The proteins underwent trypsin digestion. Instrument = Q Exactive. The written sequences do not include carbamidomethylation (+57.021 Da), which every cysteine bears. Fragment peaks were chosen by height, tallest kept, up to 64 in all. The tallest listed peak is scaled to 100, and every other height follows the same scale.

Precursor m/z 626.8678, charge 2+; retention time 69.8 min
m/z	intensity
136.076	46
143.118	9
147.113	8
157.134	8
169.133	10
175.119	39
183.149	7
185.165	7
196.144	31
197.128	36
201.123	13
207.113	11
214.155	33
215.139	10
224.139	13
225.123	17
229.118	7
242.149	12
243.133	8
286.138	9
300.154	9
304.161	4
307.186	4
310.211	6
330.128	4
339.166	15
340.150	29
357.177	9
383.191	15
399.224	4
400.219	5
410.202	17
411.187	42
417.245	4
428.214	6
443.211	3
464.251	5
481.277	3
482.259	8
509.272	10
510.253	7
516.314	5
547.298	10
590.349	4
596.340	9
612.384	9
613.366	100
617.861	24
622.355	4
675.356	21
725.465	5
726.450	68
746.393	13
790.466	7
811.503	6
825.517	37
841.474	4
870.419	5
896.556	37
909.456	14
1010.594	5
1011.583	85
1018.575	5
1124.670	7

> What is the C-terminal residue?
The residue is arginine (R).

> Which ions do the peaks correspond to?
int PV-28 = 169.133, y1 = 175.119, int PV = 197.128, int LD-28 = 201.123, a2 = 214.155, b2-18 = 224.139, b2-17 = 225.123, int LD = 229.118, b2 = 242.149, int DAV = 286.138, int LDA = 300.154, y2 = 304.161, y5^2 = 307.186, int VLP = 310.211, b3-18 = 339.166, b3-17 = 340.150, b3 = 357.177, int LDAV = 399.224, y3-17 = 400.219, b4-18 = 410.202, b4-17 = 411.187, y3 = 417.245, b4 = 428.214, b5-18 = 509.272, b5-17 = 510.253, y4 = 516.314, y5-17 = 596.340, y5 = 613.366, parent-18^2 = 617.861, b6-18 = 622.355, y6 = 726.450, y7 = 825.517, y8 = 896.556, y9 = 1011.583, y10 = 1124.670

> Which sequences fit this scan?
#1 QLDAVLPVIER [0.99]
Probably mixed in: IEEALGDAAVYAGAGAFPR (3+, m/z 626.65): b2 = 243.133, b4 = 443.211, y5 = 547.298, y7 = 675.356, y8 = 746.393, b9 = 870.419, y9 = 909.456